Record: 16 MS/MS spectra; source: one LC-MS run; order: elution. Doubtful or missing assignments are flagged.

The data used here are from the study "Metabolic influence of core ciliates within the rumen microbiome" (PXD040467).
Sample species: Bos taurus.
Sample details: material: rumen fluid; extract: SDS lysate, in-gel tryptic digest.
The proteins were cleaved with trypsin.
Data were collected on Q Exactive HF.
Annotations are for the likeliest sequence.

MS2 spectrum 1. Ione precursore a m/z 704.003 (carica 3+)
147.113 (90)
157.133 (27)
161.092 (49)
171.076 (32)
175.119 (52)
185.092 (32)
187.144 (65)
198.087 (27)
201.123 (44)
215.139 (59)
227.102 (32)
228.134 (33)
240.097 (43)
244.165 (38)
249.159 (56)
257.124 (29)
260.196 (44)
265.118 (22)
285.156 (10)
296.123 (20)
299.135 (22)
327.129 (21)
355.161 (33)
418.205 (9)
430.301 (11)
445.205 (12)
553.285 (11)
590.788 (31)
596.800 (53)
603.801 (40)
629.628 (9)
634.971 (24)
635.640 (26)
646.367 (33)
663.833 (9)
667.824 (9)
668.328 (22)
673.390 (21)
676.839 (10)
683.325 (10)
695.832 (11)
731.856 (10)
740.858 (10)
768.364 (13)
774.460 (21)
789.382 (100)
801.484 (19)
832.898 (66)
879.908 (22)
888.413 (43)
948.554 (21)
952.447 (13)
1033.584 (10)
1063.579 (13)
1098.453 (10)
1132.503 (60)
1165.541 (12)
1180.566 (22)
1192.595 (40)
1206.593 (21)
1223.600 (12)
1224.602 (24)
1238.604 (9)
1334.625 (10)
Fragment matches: y1 = 147.113, a2 = 161.092, b2-H2O = 171.076, internal-SP = 185.092, y3²⁺ = 187.144, internal-PE = 227.102, internal-QQ = 257.124, y2 = 260.196, internal-NGL = 285.156, b3-H2O = 299.135, internal-PEQ = 355.161, y4 = 430.301, b4 = 445.205, y10-NH3²⁺ = 603.801, y11-NH3²⁺ = 667.824, y11-NH3²⁺+i = 668.328, y6 = 673.390, y12-H2O²⁺ = 731.856, y12²⁺ = 740.858, y13²⁺ = 789.382, y7 = 801.484, y14²⁺ = 832.898, y15-NH3²⁺ = 888.413, y8 = 948.554, y16-NH3²⁺ = 952.447, y9 = 1063.579, y10-NH3 = 1206.593, y10 = 1223.600, y10+i = 1224.602, y11-NH3 = 1334.625
Candidate sequences:
- TSQQSPEQC[+57.0215]DFKENGLLK as its M+1 isotope [high]
Organism: Bos taurus

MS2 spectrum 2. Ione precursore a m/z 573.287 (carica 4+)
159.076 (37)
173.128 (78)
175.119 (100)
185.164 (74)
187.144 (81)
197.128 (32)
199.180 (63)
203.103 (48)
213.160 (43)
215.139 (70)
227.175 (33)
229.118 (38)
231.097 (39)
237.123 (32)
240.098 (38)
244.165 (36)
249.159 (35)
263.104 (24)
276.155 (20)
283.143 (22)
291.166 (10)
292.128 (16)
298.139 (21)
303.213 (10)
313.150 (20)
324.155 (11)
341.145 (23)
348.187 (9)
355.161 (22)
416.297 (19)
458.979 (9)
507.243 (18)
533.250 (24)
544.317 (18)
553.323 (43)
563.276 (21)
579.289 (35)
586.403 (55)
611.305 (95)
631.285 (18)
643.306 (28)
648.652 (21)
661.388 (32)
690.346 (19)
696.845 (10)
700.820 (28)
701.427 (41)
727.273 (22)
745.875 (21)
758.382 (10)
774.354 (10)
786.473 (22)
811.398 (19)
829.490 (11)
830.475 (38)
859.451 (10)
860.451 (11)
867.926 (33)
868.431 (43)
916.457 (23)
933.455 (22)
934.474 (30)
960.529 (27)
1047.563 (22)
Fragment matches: y1 = 175.119, b2 = 203.103, y2 = 303.213, b3-H2O = 313.150, internal-PPE = 324.155, internal-PEQ = 355.161, y3 = 416.297, y9-H2O²⁺ = 544.317, y9²⁺ = 553.323, y5 = 586.403, y15³⁺ = 611.305, y6 = 701.427, internal-PPEQC[+57.0215]D = 727.273, y12-H2O²⁺ = 745.875, y7 = 830.475, y14²⁺ = 867.926, y14²⁺+i = 868.431, y15²⁺ = 916.457
Candidate sequences:
- TTQQPPEQC[+57.0215]DFKEN[+0.9840]GLLKR [high]
Organism: Bos taurus

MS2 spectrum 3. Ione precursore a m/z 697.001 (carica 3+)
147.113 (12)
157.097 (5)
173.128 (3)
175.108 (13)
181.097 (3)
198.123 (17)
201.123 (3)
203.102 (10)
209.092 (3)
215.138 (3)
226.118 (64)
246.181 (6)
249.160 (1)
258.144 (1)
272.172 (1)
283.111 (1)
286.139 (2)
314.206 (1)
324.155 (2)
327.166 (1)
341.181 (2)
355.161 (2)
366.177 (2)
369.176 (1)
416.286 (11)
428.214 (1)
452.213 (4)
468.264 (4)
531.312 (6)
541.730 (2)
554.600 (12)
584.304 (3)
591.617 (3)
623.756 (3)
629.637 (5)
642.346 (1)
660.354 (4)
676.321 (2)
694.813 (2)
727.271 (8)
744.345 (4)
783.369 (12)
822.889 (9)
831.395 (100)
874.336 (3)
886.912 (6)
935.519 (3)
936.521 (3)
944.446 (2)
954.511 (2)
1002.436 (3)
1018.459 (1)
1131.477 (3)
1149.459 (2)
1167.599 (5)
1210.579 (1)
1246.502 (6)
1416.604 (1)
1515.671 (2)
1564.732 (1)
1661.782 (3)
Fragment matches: y1 = 147.113, a2 = 175.108, internal-PQ-CO = 198.123, b2 = 203.102, internal-PQ = 226.118, y2 = 246.181, internal-KE = 258.144, internal-N[+0.9840]GL = 286.139, internal-PPE = 324.155, internal-TPQ = 327.166, internal-PEQ = 355.161, y4 = 416.286, b4 = 428.214, internal-QPPE = 452.213, y8²⁺ = 468.264, y5 = 531.312, y16³⁺ = 629.637, y6-H2O = 642.346, y6 = 660.354, internal-PPEQC[+57.0215]D = 727.271, y14-NH3²⁺ = 822.889, y14²⁺ = 831.395, y15-NH3²⁺ = 886.912, y8 = 935.519, y8+i = 936.521, y10 = 1210.579, y13 = 1564.732, y14 = 1661.782
Candidate sequences:
- TTPQPPEQC[+57.0215]DFKEN[+0.9840]GLVK [high]

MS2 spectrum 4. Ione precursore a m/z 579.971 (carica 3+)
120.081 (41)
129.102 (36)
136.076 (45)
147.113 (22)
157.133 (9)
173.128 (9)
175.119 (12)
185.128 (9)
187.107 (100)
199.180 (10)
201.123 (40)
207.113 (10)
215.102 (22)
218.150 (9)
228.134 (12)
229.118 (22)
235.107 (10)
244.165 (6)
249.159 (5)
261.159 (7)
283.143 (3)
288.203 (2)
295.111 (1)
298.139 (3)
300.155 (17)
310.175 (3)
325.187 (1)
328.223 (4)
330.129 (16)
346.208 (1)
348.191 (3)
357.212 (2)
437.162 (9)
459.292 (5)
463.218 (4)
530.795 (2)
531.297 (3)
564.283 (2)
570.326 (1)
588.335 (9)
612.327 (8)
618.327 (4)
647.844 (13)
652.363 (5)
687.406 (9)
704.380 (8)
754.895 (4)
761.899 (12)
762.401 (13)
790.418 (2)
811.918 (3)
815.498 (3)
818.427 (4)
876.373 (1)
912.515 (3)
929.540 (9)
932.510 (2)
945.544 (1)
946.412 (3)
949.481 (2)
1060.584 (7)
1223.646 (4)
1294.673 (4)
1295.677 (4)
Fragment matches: y1-H2O = 129.102, imm Y = 136.076, y1 = 147.113, internal-IA-CO = 157.133, internal-IA = 185.128, a2 = 187.107, y2-NH3 = 201.123, internal-AY-CO = 207.113, b2 = 215.102, y2 = 218.150, internal-DI = 229.118, internal-AY = 235.107, internal-YM = 295.111, internal-DIA = 300.155, b3 = 330.129, y3 = 346.208, internal-IAY = 348.191, internal-KVE = 357.212, y4 = 459.292, internal-DIAY = 463.218, y9²⁺ = 530.795, y9²⁺+i = 531.297, y5-H2O = 570.326, y5 = 588.335, y10²⁺ = 612.327, y11²⁺ = 647.844, y6 = 687.406, y12²⁺ = 704.380, y13²⁺ = 761.899, y13²⁺+i = 762.401, y7 = 815.498, y8-NH3 = 912.515, y8 = 929.540, y9 = 1060.584, y10 = 1223.646, y11 = 1294.673, y11+i = 1295.677
Candidate sequences:
- DVDIAYMNKVELQAK as its M+1 isotope [high]

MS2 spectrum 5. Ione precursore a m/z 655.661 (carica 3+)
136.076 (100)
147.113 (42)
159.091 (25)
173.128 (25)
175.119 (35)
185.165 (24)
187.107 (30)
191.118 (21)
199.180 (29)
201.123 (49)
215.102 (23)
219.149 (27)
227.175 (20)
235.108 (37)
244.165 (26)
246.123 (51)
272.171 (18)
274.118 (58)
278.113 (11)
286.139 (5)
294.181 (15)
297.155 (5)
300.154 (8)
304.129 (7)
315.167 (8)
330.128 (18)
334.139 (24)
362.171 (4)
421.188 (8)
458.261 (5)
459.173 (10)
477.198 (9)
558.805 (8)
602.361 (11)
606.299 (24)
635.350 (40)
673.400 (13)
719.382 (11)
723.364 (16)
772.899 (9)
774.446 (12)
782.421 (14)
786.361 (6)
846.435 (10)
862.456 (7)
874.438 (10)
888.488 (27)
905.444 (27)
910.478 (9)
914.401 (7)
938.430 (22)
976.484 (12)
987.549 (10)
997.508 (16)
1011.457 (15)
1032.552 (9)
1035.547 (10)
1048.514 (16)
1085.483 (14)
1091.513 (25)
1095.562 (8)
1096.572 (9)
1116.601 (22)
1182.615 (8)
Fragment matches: imm W = 159.091, y1 = 175.119, a2 = 246.123, y2 = 272.171, b2 = 274.118, internal-VNT-H2O = 297.155, internal-VNT = 315.167, internal-VDD = 330.128, internal-FVD = 362.171, b3 = 421.188, internal-DDVE = 459.173, internal-FVDD = 477.198, y10²⁺ = 558.805, y5 = 602.361, y6 = 673.400, y13²⁺ = 723.364, y14²⁺ = 772.899, y7 = 774.446, y15²⁺ = 846.435, y8 = 888.488, y9 = 987.549, y10 = 1116.601
Candidate sequences:
- SWFVDDVEVNTATTKPR [high]
Organism: Bos taurus

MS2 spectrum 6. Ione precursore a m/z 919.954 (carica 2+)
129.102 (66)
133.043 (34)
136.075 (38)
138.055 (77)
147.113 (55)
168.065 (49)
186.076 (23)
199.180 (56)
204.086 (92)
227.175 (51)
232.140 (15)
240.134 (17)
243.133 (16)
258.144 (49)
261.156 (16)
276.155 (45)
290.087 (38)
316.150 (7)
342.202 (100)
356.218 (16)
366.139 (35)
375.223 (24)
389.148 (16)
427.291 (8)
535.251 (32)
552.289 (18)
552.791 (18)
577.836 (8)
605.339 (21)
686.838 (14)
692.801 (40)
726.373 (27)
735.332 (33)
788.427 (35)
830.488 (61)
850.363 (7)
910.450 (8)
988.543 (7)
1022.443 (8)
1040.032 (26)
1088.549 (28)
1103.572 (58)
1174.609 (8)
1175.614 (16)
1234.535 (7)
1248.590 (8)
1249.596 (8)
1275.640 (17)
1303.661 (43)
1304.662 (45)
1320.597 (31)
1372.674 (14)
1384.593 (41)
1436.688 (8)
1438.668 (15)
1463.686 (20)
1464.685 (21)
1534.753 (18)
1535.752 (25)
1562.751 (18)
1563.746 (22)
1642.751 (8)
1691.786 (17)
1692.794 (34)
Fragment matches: y1-H2O = 129.102, imm C(cam) = 133.043, y1 = 147.113, y2-H2O = 258.144, y2 = 276.155, internal-SLD = 316.150, internal-ELL = 356.218, y3 = 375.223, internal-EC[+57.0215]V = 389.148, y4 = 535.251, b9²⁺ = 552.289, b9²⁺+i = 552.791, y6 = 735.332, b6 = 788.427, y7 = 850.363, parent-H2O²⁺ = 910.450, b8 = 988.543, b9 = 1103.572, b10 = 1174.609, b10+i = 1175.614, b11 = 1303.661, b11+i = 1304.662, b12 = 1463.686, b12+i = 1464.685, a13 = 1534.753, a13+i = 1535.752, b13 = 1562.751, b13+i = 1563.746, b14 = 1691.786, b14+i = 1692.794
Candidate sequences:
- FRELLESLDAEC[+57.0215]VEK as its M+1 isotope [high]

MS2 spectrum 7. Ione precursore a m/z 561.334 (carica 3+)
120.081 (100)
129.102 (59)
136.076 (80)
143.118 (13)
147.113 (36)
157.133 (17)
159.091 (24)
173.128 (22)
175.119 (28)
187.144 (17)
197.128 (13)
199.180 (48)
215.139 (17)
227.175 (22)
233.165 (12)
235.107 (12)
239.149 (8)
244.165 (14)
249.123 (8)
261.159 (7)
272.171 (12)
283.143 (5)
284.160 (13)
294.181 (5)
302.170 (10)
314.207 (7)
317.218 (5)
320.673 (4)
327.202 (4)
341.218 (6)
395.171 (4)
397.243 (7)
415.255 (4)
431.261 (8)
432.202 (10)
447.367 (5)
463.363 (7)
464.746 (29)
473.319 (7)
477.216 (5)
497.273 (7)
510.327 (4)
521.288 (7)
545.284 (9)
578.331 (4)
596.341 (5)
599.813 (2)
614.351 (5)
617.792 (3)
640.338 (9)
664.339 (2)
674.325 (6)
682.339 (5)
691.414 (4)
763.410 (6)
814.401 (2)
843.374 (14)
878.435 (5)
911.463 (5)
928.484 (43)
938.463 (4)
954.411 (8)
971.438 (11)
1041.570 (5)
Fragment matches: y1 = 175.119, a2 = 199.180, b2 = 227.175, internal-LTS-H2O = 284.160, internal-LTS = 302.170, internal-SIL = 314.207, b4-H2O = 397.243, b4 = 415.255, y8²⁺ = 464.746, y4 = 473.319, b5-H2O = 510.327, y9²⁺ = 521.288, y7-NH3 = 814.401, y8-NH3 = 911.463, y8 = 928.484, y9 = 1041.570
Candidate sequences:
- ILTSILLPNEN[+0.9840]GKLR [medium]
- ILTSILLPN[+0.9840]ENGKLR [very low]
Organism: Bos taurus

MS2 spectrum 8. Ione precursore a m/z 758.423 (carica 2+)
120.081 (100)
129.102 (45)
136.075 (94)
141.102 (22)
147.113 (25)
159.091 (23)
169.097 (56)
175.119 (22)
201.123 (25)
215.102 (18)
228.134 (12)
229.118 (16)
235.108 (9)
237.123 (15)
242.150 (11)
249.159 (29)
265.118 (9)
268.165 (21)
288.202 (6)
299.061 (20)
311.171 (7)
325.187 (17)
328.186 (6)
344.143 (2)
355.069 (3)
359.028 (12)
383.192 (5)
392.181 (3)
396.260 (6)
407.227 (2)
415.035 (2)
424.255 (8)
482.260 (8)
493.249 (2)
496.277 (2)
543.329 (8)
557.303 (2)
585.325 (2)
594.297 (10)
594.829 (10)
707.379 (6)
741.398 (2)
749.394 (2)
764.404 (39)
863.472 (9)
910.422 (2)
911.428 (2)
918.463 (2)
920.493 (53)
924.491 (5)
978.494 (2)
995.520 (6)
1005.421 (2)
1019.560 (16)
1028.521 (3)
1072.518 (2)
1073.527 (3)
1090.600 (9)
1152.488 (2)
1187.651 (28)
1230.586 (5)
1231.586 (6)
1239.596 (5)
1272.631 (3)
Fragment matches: imm F = 120.081, y1 = 175.119, b2 = 215.102, internal-AVG = 228.134, internal-PAV = 268.165, internal-PAVG = 325.187, b3 = 328.186, b4-H2O = 407.227, internal-PAVGV = 424.255, y4 = 493.249, b5 = 496.277, y12-H2O²⁺ = 585.325, y5 = 594.297, y6 = 707.379, y7 = 764.404, y8 = 863.472, y9 = 920.493, y10 = 1019.560, y11 = 1090.600, y12 = 1187.651
Candidate sequences:
- VDIPAVGVGITFNGR as its M+1 isotope [high]
Organism: Bos taurus

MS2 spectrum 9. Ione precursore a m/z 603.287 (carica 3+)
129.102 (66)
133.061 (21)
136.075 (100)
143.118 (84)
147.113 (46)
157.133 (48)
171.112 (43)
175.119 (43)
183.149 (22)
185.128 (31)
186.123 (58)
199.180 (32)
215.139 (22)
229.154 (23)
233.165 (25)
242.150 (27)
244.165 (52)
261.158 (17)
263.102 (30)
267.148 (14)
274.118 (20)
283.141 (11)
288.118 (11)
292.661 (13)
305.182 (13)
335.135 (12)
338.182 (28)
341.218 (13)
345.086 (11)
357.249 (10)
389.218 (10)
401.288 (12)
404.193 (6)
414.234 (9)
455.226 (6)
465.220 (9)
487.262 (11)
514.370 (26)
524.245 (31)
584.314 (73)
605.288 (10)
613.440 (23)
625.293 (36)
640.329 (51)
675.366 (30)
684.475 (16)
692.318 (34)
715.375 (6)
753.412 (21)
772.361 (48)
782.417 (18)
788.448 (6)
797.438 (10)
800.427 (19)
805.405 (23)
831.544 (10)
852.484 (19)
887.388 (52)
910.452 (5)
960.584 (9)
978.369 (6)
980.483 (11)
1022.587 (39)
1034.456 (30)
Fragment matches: y1-H2O = 129.102, imm Y = 136.075, y1 = 147.113, b3-H2O = 274.118, y5 = 605.288, y6 = 692.318, y7 = 805.405
Candidate sequences:
- GFSAEYFSILSNENTK as its M+1 isotope [medium]

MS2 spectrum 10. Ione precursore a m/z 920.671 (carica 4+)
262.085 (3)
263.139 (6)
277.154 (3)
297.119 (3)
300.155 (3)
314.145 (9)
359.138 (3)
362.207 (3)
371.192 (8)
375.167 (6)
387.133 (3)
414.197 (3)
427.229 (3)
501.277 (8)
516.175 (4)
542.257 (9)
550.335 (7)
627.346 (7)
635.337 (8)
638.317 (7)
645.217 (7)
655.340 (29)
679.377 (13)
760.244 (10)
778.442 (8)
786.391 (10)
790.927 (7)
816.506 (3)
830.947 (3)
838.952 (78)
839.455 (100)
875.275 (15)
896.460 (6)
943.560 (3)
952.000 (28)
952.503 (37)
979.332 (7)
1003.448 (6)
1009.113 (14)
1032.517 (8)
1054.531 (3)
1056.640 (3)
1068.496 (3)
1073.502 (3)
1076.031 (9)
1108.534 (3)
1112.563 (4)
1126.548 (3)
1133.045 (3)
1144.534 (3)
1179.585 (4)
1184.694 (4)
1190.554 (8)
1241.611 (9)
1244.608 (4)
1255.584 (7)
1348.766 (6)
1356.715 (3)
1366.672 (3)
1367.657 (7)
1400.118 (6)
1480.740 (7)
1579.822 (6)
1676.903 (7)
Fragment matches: internal-GQQ = 314.145, internal-PEC[+57.0215] = 387.133, b4 = 414.197, internal-IGQQ = 427.229, internal-PEC[+57.0215]E = 516.175, b5 = 542.257, y4 = 550.335, a6 = 627.346, b6-NH3 = 638.317, internal-PEC[+57.0215]EE = 645.217, b6 = 655.340, y5 = 679.377, internal-PEC[+57.0215]EED = 760.244, y6 = 778.442, y14²⁺ = 838.952, y14²⁺+i = 839.455, y16²⁺ = 952.000, y16²⁺+i = 952.503, y9 = 1112.563, y19²⁺ = 1133.045, y20²⁺ = 1190.554, y10 = 1241.611, y14 = 1676.903
Candidate sequences:
- DIGQQLPEC[+57.0215]EEDDSC[+57.0215]PEPPKIENGYVEYLVR as its M+1 isotope [fairly high]
Organism: Bos taurus

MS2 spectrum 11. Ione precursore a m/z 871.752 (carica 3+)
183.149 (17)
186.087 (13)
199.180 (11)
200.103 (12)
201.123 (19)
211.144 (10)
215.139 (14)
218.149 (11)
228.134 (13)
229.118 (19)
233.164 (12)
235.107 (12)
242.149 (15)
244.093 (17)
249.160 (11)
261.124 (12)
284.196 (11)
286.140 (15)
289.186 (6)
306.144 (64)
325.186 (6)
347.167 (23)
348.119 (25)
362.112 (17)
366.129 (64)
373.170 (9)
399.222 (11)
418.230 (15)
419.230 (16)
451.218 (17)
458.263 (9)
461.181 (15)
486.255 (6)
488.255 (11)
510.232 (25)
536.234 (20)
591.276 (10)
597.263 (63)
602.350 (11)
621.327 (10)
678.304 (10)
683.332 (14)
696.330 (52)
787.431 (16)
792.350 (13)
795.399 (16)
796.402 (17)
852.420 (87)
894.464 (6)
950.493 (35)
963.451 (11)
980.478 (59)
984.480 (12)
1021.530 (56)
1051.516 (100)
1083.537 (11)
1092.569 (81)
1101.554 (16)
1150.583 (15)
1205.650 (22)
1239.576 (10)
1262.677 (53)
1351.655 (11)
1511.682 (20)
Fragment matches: internal-PL-CO = 183.149, internal-QG = 186.087, internal-AQ = 200.103, internal-PL = 211.144, internal-LGD = 286.140, b3 = 306.144, internal-GGPL = 325.186, y3 = 347.167, internal-C[+57.0215]SN = 362.112, internal-LGDS = 373.170, b4 = 419.230, internal-VC[+57.0215]SN = 461.181, y4 = 510.232, b6 = 591.276, y5 = 597.263, b7 = 678.304, y6 = 696.330, b9 = 792.350, y7 = 795.399, y7+i = 796.402, y8 = 852.420, y9-NH3 = 963.451, y9 = 980.478, b11-H2O = 984.480, y10 = 1051.516, b12-H2O = 1083.537, b12 = 1101.554, y11 = 1150.583, y13 = 1351.655, y14 = 1511.682
Candidate sequences:
- SAFLGDSGGPLVC[+57.0215]SNVAQGVVSYGDR as its M+1 isotope [high]
Organism: Bos taurus

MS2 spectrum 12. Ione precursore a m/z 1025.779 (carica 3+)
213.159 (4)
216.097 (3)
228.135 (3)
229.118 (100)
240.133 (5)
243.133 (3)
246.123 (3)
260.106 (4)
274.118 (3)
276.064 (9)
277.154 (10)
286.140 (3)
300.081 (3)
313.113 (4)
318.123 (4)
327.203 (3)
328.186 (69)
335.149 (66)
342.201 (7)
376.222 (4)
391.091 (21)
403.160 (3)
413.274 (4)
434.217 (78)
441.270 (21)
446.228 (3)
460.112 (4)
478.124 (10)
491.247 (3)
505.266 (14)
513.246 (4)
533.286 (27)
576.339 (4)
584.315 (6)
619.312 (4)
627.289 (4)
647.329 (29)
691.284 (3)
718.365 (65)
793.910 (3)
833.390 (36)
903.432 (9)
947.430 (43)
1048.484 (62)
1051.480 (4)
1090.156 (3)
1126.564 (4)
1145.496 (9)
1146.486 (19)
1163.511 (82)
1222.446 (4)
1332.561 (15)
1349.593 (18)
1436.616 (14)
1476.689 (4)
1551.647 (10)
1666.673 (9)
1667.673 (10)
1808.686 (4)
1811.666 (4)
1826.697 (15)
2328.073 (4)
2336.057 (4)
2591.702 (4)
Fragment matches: internal-VL = 213.159, internal-TN = 216.097, b2 = 229.118, internal-SW-CO = 246.123, internal-VC[+57.0215] = 260.106, internal-SW = 274.118, internal-C[+57.0215]D = 276.064, internal-LY = 277.154, y2-NH3 = 318.123, b3 = 328.186, y2 = 335.149, internal-EVL = 342.201, internal-VLY = 376.222, internal-C[+57.0215]DD = 391.091, internal-WDT = 403.160, a4 = 413.274, y3 = 434.217, b4 = 441.270, internal-C[+57.0215]DDS = 478.124, internal-EVLY = 505.266, y4 = 533.286, y5 = 647.329, y7 = 833.390, y8 = 947.430, y9 = 1048.484, y10-H2O = 1145.496, y10-NH3 = 1146.486, y10 = 1163.511, y11-NH3 = 1332.561, y11 = 1349.593, y12 = 1436.616, y13 = 1551.647, y14 = 1666.673, y14+i = 1667.673, y15-H2O = 1808.686, y15 = 1826.697
Candidate sequences:
- VEVLYGGSWGTVC[+57.0215]DDSWDTNDANVVC[+57.0215]R as its M+1 isotope [high]

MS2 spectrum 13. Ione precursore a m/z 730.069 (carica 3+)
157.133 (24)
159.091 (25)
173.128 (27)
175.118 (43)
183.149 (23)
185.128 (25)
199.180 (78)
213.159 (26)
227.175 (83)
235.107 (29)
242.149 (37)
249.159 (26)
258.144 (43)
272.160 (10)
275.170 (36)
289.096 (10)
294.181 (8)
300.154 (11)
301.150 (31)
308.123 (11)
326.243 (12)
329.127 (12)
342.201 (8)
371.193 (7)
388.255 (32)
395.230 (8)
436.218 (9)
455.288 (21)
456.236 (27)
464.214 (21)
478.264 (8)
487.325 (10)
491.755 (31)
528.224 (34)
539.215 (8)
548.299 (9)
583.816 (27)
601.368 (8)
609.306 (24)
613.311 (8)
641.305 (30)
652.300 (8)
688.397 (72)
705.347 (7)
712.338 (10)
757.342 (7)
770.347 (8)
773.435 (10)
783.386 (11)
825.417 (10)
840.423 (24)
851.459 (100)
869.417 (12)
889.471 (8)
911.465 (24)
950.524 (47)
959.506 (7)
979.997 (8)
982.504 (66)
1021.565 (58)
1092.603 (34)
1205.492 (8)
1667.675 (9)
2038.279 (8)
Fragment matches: internal-AL-CO = 157.133, internal-AL = 185.128, a2 = 199.180, internal-LV = 213.159, b2 = 227.175, internal-IQ = 242.149, y2-NH3 = 258.144, y2 = 275.170, internal-AC[+57.0215]G = 289.096, internal-SNV = 301.150, b3 = 326.243, internal-PAC[+57.0215] = 329.127, internal-LVE = 342.201, y3 = 388.255, b4 = 455.288, internal-VYSN = 464.214, y4 = 487.325, internal-PAC[+57.0215]GAA = 528.224, y5 = 601.368, y6 = 688.397, b8 = 840.423, y7 = 851.459, b9 = 911.465, y8 = 950.524, b10 = 982.504, y9 = 1021.565, y10 = 1092.603
Candidate sequences:
- ILVEPAC[+57.0215]GAALAAVYSNVIQK as its M+1 isotope [high]
Organism: Bos taurus

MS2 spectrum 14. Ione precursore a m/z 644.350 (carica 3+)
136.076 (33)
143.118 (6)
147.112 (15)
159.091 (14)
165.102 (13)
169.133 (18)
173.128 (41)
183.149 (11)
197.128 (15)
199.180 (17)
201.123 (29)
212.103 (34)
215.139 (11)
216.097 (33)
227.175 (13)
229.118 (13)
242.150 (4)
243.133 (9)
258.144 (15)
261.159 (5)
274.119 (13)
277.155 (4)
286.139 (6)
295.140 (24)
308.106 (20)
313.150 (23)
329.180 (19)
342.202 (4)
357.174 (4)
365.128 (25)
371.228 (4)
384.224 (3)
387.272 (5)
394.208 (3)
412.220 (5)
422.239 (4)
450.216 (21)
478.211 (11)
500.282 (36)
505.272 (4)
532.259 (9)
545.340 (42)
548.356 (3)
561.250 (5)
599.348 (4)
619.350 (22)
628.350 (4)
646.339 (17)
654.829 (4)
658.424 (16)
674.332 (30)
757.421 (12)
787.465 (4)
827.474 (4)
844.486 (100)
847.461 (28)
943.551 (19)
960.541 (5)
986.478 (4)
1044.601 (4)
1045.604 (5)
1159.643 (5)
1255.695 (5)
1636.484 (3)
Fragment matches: internal-TVG = 258.144, internal-VGE = 286.139, internal-PNT-H2O = 295.140, b2 = 308.106, internal-PNT = 313.150, internal-GELG = 357.174, b3 = 365.128, internal-LGTV = 371.228, y3 = 387.272, internal-VPNT = 412.220, a4 = 450.216, b4 = 478.211, y5 = 545.340, y12-H2O²⁺ = 619.350, y12²⁺ = 628.350, a6 = 646.339, y6 = 658.424, b6 = 674.332, y7 = 787.465, y8 = 844.486, y9 = 943.551, b9 = 986.478, y10 = 1044.601, y10+i = 1045.604, y12 = 1255.695
Candidate sequences:
- FC[+57.0215]GLPVPNTVGELGTVLR as its M+2 isotope [high]
Organism: Bos taurus

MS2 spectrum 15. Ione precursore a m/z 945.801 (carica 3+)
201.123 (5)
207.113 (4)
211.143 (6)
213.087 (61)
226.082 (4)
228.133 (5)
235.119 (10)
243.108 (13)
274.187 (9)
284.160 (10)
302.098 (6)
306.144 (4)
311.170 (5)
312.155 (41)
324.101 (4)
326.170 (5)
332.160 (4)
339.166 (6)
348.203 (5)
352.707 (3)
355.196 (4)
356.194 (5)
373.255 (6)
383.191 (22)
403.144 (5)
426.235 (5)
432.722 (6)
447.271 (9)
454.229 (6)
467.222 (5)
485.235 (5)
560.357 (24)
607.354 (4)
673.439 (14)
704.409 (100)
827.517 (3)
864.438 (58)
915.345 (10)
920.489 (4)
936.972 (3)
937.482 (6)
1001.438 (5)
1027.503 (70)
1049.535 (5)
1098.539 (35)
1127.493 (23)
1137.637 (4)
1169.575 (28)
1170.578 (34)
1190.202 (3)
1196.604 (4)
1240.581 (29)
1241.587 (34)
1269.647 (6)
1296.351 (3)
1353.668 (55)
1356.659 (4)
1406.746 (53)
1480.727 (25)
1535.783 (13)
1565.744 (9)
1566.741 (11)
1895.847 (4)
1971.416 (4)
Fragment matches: internal-IP = 211.143, internal-DP = 213.087, internal-PH = 235.119, y2 = 274.187, b3 = 302.098, internal-AAY = 306.144, internal-PDV = 312.155, internal-YC[+57.0215] = 324.101, internal-IPD = 326.170, internal-PAY = 332.160, internal-PHL = 348.203, y6²⁺ = 352.707, y3 = 373.255, internal-PDVA = 383.191, b4 = 403.144, y7²⁺ = 432.722, internal-PHLV = 447.271, internal-PDVAA = 454.229, internal-PHLVL = 560.357, y5 = 607.354, internal-PHLVLI = 673.439, y6 = 704.409, y7 = 864.438, b8 = 915.345, y8 = 1027.503, y9 = 1098.539, b10 = 1127.493, y10 = 1169.575, y10+i = 1170.578, b11 = 1240.581, b11+i = 1241.587, b12 = 1353.668, y13 = 1480.727, b14 = 1565.744, b14+i = 1566.741
Candidate sequences:
- DGETYDPHLVLIPDVAAYC[+57.0215]PAYVVR as its M+2 isotope [high]
Organism: Bos taurus

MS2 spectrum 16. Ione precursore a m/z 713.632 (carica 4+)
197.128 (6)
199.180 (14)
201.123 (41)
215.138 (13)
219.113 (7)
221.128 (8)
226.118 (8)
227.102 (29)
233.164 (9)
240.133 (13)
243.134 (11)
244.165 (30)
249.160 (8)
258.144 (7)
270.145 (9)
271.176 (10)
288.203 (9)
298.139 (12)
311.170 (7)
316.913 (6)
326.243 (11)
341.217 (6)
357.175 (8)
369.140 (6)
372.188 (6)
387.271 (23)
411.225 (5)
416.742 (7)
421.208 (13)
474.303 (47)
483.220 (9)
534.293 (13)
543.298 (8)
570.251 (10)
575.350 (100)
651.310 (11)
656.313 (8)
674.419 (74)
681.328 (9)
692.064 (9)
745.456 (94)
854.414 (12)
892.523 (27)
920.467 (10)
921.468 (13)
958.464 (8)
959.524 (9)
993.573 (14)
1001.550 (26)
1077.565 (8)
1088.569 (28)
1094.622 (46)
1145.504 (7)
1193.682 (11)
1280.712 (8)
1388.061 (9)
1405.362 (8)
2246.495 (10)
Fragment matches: internal-LT-H2O = 197.128, internal-VT = 201.123, internal-LT = 215.138, internal-FA = 219.113, internal-PE = 227.102, b2-H2O = 240.133, b2 = 258.144, y2-NH3 = 271.176, y2 = 288.203, internal-PEA = 298.139, internal-GQSV = 372.188, y3 = 387.271, internal-LPEA = 411.225, b3 = 421.208, y4 = 474.303, internal-PEAGQ = 483.220, b4 = 534.293, internal-PEAGQS = 570.251, y5 = 575.350, y6 = 674.419, y7 = 745.456, y8 = 892.523, b17-H2O²⁺ = 920.467, b8-NH3 = 958.464, y9 = 993.573, b9 = 1088.569, y10 = 1094.622, y11 = 1193.682, y12 = 1280.712
Candidate sequences:
- EKYLTWGPLPEAGQSVTTFAVTSVLR as its M+1 isotope [high]